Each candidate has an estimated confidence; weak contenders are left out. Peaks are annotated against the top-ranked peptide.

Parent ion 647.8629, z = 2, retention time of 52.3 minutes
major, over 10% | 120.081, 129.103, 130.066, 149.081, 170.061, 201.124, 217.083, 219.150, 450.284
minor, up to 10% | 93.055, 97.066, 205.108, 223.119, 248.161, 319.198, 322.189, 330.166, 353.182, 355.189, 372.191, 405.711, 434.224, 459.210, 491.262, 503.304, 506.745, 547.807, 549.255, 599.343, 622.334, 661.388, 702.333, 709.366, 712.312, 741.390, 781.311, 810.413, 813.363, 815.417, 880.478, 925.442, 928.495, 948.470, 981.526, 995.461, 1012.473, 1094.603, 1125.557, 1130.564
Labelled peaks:
120.08 Imm-F
129.10 y1-H2O
201.12 b2
450.28 y3
491.26 y8^2
547.81 y9^2
880.48 y7
981.53 y8
1094.60 y9
Candidates, best first:
  TVITGIEMFRK - 0.90
Formula: C58H99N15O16S
Theoretical neutral mass: 1293.7115 Da
Error: -0.2 ppm
Explained intensity: 24%
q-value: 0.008
Source protein: Elongation factor Tu (PF3D7_1330600, Q8IE20)
Residues: 366-376
Taxon: Plasmodium falciparum

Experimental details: The sample under study is from Plasmodium falciparum 3D7. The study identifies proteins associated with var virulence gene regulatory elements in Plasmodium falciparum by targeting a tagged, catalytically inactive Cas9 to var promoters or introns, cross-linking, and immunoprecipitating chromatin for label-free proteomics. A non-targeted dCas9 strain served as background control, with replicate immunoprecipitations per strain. Recorded for this sample: strain: 3D7. The proteins had been digested by trypsin. Recorded with HCD fragmentation (instrument: Q Exactive HF-X).